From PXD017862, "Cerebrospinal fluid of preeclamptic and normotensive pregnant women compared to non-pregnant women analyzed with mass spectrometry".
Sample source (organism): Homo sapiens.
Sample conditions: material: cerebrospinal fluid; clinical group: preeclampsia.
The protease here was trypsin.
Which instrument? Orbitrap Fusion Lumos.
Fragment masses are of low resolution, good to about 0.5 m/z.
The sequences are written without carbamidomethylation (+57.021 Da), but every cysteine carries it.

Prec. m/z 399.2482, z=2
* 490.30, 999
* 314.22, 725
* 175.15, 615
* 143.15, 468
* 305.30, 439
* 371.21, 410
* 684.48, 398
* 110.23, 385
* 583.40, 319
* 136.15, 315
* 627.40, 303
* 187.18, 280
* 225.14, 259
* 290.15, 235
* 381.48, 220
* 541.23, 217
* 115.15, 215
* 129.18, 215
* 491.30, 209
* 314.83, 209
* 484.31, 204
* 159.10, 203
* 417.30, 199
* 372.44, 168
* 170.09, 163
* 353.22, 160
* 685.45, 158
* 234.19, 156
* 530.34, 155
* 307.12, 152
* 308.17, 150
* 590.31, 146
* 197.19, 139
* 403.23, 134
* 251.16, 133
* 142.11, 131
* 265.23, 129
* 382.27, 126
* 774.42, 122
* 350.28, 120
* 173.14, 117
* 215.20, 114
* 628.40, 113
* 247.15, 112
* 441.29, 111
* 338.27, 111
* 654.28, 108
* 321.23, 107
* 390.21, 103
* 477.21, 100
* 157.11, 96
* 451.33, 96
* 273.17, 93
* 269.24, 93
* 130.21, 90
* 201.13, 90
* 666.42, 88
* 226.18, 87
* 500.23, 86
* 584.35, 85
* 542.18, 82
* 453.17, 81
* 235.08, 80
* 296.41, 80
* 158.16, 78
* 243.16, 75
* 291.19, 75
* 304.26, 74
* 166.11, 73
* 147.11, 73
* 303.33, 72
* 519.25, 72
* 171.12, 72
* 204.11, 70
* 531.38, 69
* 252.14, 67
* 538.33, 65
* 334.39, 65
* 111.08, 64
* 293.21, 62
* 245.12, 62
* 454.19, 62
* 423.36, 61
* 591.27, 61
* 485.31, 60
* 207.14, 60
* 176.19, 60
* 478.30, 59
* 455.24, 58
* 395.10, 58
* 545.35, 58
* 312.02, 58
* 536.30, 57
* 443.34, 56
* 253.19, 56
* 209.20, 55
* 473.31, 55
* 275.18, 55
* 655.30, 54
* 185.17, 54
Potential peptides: {"ITVIHSK": "99%"}
PTMs: none
Monoisotopic mass: 796.4807 Da
Explained intensity: 26%
Bond coverage: 6 of 6
Source protein: Follistatin-related protein 4 (FSTL4, Q6MZW2)
Protein positions: 125-131
Residues whose order the peaks leave open: none
Matched peaks: 314.22 is b3+, 371.21 is y3+, 684.48 is y6+, 110.23 is Imm-H, 583.40 is y5+, 187.18 is a2+, 484.31 is y4+, 353.22 is y3-H2O+, 685.45 is y6+ isotope, 234.19 is y2+, 197.19 is b2-H2O+, 215.20 is b2+, 390.21 is precursor-H2O++, 666.42 is y6-H2O+, 584.35 is y5+ isotope, 147.11 is y1+, 485.31 is y4+ isotope